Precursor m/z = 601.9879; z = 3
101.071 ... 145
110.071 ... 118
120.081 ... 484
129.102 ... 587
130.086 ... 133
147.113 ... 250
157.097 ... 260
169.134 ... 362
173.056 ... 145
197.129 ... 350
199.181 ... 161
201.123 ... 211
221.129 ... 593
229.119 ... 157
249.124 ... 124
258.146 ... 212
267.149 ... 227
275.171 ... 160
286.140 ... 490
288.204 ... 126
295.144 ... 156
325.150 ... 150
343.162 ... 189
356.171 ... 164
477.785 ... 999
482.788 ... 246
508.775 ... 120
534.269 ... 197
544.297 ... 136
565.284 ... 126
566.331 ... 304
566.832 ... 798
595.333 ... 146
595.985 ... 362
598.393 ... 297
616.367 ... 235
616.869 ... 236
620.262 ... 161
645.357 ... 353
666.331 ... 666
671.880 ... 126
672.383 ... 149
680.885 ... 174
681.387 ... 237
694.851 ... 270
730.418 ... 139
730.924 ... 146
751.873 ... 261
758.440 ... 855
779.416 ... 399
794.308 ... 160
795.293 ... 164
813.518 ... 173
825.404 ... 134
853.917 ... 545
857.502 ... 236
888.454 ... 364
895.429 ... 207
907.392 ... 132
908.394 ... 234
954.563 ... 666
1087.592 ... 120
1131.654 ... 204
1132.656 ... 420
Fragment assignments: 101.071 -> a1 | 129.102 -> y1-H2O | 130.086 -> y1-NH3 | 147.113 -> y1 | 325.150 -> y6-NH3 2+ | 565.284 -> y5 | 595.985 -> p-H2O 3+ | 666.331 -> y6 | 779.416 -> y7 | 895.429 -> b8-NH3
Likeliest peptide: QANNKLENLLTETTSK
Conf.: highly likely
Modifications: none
Precursor mass error: +2.5 ppm
Share of listed intensity explained: 17%
Backbone bonds with an ion: 4 of 15
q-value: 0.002
Protein match: histidine kinase (Celly_1239, F0RGN8)
Location: 44-59
Stretches of unproven order: Q1-L9, E12-S15
Further peaks fit a co-eluting peptide: GDLGVEVPAHEVPLIQK, charge 3, m/z 601.00; its peaks: 173.056 -> b2 | 275.171 -> y2 | 286.140 -> b3 | 343.162 -> b4 | 598.393 -> y5 | 1131.654 -> y10

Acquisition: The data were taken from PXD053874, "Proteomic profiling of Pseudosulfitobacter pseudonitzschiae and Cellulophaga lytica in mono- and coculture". The study's record names Cellulophaga lytica and Pseudosulfitobacter pseudonitzschiae. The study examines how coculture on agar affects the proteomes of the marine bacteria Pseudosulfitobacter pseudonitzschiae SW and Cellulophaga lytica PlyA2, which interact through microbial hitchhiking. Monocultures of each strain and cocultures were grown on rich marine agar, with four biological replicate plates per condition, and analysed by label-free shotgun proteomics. Digestion protease: trypsin. MS2 spectra: HCD, acquired on Orbitrap Exploris 480.